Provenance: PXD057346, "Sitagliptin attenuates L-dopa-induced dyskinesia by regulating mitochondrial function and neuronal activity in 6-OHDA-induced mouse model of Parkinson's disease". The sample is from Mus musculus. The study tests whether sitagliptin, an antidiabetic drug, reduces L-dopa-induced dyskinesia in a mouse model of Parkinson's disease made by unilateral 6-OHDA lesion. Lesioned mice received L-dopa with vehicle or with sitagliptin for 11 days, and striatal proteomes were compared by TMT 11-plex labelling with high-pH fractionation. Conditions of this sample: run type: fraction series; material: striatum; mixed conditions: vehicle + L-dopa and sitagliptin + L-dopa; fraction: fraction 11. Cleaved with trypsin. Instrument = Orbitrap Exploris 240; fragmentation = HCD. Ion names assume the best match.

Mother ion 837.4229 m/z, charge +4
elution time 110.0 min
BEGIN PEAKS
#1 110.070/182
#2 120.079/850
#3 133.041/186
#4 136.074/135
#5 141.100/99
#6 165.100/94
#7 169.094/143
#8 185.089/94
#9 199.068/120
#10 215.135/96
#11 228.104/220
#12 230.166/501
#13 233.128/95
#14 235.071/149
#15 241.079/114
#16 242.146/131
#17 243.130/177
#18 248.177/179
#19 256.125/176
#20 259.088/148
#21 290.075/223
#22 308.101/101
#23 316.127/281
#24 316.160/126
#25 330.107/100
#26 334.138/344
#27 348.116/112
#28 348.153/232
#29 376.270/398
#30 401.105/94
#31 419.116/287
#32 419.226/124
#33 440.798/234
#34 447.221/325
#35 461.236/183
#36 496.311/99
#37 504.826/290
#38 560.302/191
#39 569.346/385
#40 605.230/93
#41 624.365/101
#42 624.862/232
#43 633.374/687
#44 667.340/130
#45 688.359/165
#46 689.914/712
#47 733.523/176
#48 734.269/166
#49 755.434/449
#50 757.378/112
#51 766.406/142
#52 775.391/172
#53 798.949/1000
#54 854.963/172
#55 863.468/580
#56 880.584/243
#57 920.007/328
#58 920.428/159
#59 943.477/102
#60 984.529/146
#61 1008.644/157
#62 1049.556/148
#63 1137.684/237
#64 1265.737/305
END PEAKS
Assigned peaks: [(376.270, "y1 +K(tmt)"), (733.523, "y2 +K(tmt)"), (880.584, "y3 +F"), (440.798, "y3++"), (1008.644, "y4 +Q"), (504.826, "y4++"), (1137.684, "y5 +E"), (569.346, "y5++"), (1265.737, "y6 +Q"), (633.374, "y6++"), (689.914, "y7++ +I"), (755.434, "y8++ +M"), (798.949, "y9++ +S"), (863.468, "y10++ +E"), (920.007, "y11++ +L"), (984.529, "y12++ +E"), (334.138, "b3 +VSM(ox)"), (447.221, "b4 +I"), (560.302, "b5 +L"), (688.359, "b6 +Q"), (775.391, "b7 +S"), (943.477, "b9 +PA"), (496.311, "y4-NH3++"), (624.365, "y6-H2O++"), (624.862, "y6-NH3++"), (854.963, "y10-NH3++"), (169.094, "b2-H2O"), (316.127, "b3-H2O"), (757.378, "b7-H2O"), (419.226, "a4"), (185.089, "int. SP"), (215.135, "int. EL-CO"), (235.071, "int. SM(ox)"), (241.079, "int. EE-H2O"), (242.146, "int. LQ"), (243.130, "int. EL"), (256.125, "int. SPA"), (259.088, "int. EE"), (290.075, "int. C(cam)E"), (308.101, "int. FC(cam)"), (316.160, "int. PAF"), (330.107, "int. ESM-H2O"), (348.116, "int. ESM"), (348.153, "int. SM(ox)I"), (401.105, "int. C(cam)EE-H2O"), (419.116, "int. C(cam)EE"), (461.236, "int. SM(ox)IL"), (605.230, "int. PAFC(cam)E"), (734.269, "int. PAFC(cam)EE"), (120.079, "F immonium"), (133.041, "C(cam) immonium"), (230.166, "tag ion")]
Putative peptide: VSM(ox)ILQSPAFC(cam)EELESMIQEQFK(tmt)K(tmt) (confidence 0.99)
Modifications: oxidation on M3, carbamidomethylation on C11, a TMT 6/10/11-plex tag on K23 and a TMT 6/10/11-plex tag on K24; Elemental formula: C142[13C]8H242N32[15N]2O45S3; Theoretical neutral mass: 3345.7065 Da; Precursor mass error: -13.1 ppm; Share of listed intensity explained: 89%; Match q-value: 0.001; Protein match: Alpha-adducin (Add1, Q9QYC0); Residues: 58-81; Species: Mus musculus; Precursor neutral mass: 3345.662 Da; Residues the ladder does not order: V1-M3, P8-A9, F10-E12